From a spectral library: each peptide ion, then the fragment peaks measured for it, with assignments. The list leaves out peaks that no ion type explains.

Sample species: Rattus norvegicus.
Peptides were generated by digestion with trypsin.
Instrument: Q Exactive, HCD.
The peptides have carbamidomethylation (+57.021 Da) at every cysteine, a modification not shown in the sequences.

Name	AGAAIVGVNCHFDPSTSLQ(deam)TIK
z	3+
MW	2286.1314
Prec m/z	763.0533
#Peak m/z	abundance	label
271.140	999	b4
200.103	911	b3
975.537	499	y9
952.468	438	y17++
902.929	411	y16++
243.146	389	a4
356.229	347	a5
384.223	336	b5
147.113	242	y1
1237.629	216	y11
1090.567	186	y10
313.187	169	internal GAAI
260.197	165	y2
361.245	164	y3
185.165	151	internal IV-CO
370.207	147	internal VGVN
825.387	141	y14++ 13C
157.133	136	internal AI-CO
1009.008	130	y18++
1374.689	119	y12
187.144	103	internal TI-CO
483.293	94	b6
213.160	93	internal IV
185.129	89	internal AI
197.129	86	internal TI-H2O
185.092	86	internal PS
213.088	85	internal DP
472.276	82	y4-H2O
490.284	81	y4
215.139	80	internal TI
824.887	73	y14++
//
Assignment confidence: 0.98